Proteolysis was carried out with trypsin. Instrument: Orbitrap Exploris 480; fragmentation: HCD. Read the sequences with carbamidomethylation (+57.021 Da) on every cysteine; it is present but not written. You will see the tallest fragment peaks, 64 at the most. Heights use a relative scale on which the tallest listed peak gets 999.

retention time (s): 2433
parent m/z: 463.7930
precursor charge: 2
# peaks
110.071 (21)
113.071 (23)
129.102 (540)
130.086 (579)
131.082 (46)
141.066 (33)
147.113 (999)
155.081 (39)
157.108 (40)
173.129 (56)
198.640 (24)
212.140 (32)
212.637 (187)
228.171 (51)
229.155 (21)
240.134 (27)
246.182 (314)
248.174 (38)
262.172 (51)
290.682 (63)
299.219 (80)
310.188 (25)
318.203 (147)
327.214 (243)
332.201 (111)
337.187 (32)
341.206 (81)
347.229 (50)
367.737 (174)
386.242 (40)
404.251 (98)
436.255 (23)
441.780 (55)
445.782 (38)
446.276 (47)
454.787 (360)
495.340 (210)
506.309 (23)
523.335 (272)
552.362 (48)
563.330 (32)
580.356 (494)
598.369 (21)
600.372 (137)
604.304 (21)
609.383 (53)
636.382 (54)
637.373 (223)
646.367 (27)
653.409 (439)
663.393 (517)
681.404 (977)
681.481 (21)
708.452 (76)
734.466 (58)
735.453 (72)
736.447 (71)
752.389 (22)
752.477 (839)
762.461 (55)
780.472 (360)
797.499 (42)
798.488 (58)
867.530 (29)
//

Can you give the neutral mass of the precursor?
Subtract 1.00728 from the m/z and multiply the result by 2: 925.571 Da.

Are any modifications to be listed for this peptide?
No, none to report.

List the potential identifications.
{"RGIPVGTVK": 0.99}

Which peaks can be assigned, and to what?
y1 147.11
b7 681.40
a8 752.48
y1-NH3 130.09
y1-H2O 129.10
b7-H2O 663.39
b6 580.36
a7 653.41
b8 780.47
precursor-H2O(2+) 454.79
y2 246.18
b5 523.34
b3 327.21
a5 495.34
b4(2+) 212.64
y6 600.37
b7-H2O(2+) 332.20
y4 404.25
b7(2+) 341.21
a3 299.22
b6(2+) 290.68
b8-H2O 762.46
y2-H2O 228.17
b5(2+) 262.17
y3 347.23
a6 552.36
y4-H2O 386.24
b6-NH3 563.33
b3-NH3 310.19
b5-NH3 506.31
y2-NH3 229.16

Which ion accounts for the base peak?
Ion y1 is the peak at m/z 147.113: the last residue (K), charge 1+.

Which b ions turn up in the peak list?
b3, b4, b5, b6, b7 and b8.

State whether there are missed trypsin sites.
The number of missed sites is 1: after R1.